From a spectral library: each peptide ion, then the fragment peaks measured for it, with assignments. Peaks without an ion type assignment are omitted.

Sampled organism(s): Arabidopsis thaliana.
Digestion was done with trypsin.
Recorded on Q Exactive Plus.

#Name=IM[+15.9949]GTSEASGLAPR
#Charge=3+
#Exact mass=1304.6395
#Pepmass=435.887
m/z, 相対強度, 帰属
131.081, 3, GT-CO internal
141.065, 7, GT-H2O internal
143.118, 16, GL-CO internal
145.060, 8, SG internal
159.076, 6, GT internal
171.112, 7, GL internal
175.119, 27, y1
185.128, 3, LA internal
197.128, 6, b2-CH4SO
199.071, 4, SE-H2O internal
205.064, 18, M[+15.9949]G internal
217.082, 3, SE internal
228.650, 4, y4(2+)
255.145, 36, y2-NH3
258.145, 4, SGL internal
261.126, 15, b2
272.172, 42, y2
300.675, 2, y6(2+)
306.112, 4, M[+15.9949]GT internal
318.146, 4, b3
326.183, 9, y3-NH3
343.208, 94, y3
419.196, 12, b4
456.292, 49, y4
488.217, 15, b5-H2O
506.231, 3, b5
513.314, 100, y5
571.268, 6, b6-CH4SO
582.339, 3, y6-H2O
600.345, 70, y6
617.261, 11, b6-H2O
635.268, 17, b6
653.375, 14, y7-H2O
671.383, 12, y7
678.313, 2, a7
688.297, 4, b7-H2O
706.303, 3, b7
782.413, 4, y8-H2O
869.452, 3, y9-H2O
Match probability: 0.99

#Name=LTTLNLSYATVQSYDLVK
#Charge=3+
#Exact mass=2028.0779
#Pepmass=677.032
m/z, 相対強度, 帰属
129.102, 33, y1-H2O
130.086, 21, y1-NH3
136.076, 100, immonium Y
147.112, 32, y1
173.128, 32, LS-CO internal
187.144, 54, a2
197.129, 17, b2-H2O
200.139, 12, LN-CO internal
201.123, 20, LS internal
215.139, 41, b2
228.134, 39, LN internal
246.181, 28, y2
251.103, 9, SY internal
298.176, 25, b3-H2O
329.182, 23, TLN internal
359.266, 20, y3
366.130, 27, SYD internal
392.180, 7, YDL internal
417.721, 12, y7-H2O(2+)
474.296, 20, y4
479.214, 21, SYDL internal
525.309, 7, b5-H2O
526.293, 10, b5-NH3
543.318, 9, b5
637.358, 32, y5
724.386, 81, y6
743.436, 12, b7
834.439, 30, y7-H2O
835.423, 71, y7-NH3
852.447, 90, y7
888.479, 10, b8-H2O
951.511, 34, y8
1052.564, 33, y9
1060.575, 7, b10-H2O
Match probability: 0.99